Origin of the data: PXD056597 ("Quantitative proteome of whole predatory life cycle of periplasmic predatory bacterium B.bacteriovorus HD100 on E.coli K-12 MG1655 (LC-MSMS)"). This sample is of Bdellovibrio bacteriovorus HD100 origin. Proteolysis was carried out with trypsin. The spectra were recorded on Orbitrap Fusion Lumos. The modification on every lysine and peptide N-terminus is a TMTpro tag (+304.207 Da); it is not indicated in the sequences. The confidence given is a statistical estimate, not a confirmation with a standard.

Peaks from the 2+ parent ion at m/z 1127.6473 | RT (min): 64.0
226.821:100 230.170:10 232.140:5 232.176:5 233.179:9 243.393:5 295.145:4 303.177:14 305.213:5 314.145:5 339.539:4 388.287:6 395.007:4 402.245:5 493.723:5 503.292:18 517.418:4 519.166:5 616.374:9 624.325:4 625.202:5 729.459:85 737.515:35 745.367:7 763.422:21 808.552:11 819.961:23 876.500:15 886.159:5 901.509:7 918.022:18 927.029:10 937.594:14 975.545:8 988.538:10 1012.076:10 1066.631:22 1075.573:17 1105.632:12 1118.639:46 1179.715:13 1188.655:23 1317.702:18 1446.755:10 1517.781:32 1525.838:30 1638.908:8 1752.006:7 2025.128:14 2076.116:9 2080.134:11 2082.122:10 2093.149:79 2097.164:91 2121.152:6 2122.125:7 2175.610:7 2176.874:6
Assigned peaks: 232.140 y(2) | 303.177 y(3) | 402.245 y(4) | 503.292 y(5) | 616.374 y(6) | 729.459 y(7) | 901.509 y(9) | 988.538 y(10) | 1075.573 y(11) | 1188.655 y(12) | 1317.702 y(13) | 1446.755 y(14) | 1517.781 y(15) | 737.515 b(1) | 808.552 b(2) | 937.594 b(3) | 1066.631 b(4) | 1179.715 b(5) | 1525.838 b(9) | 763.422 b(9)²⁺ | 1638.908 b(10) | 819.961 b(10)²⁺ | 1752.006 b(11) | 876.500 b(11)²⁺ | 927.029 b(12)²⁺ | 1012.076 b(14)²⁺ | 918.022 b(12)-H2O²⁺ | 1118.639 prec-H2O²⁺ | 305.213 whole tag
Candidates:
- KAEEISSGDLITVAGR [confident, 99%]
Modified residues: only the fixed ones
Elemental formula: C85[13C]14H170N22[15N]4O32
Theoretical neutral mass: 2253.2826 Da
Error: -1.1 ppm
Bond coverage: 13 of 15
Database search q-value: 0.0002
Source protein: Pyruvate dehydrogenase E1 component (ace, Q6MQR6)
Taxon: Bdellovibrio bacteriovorus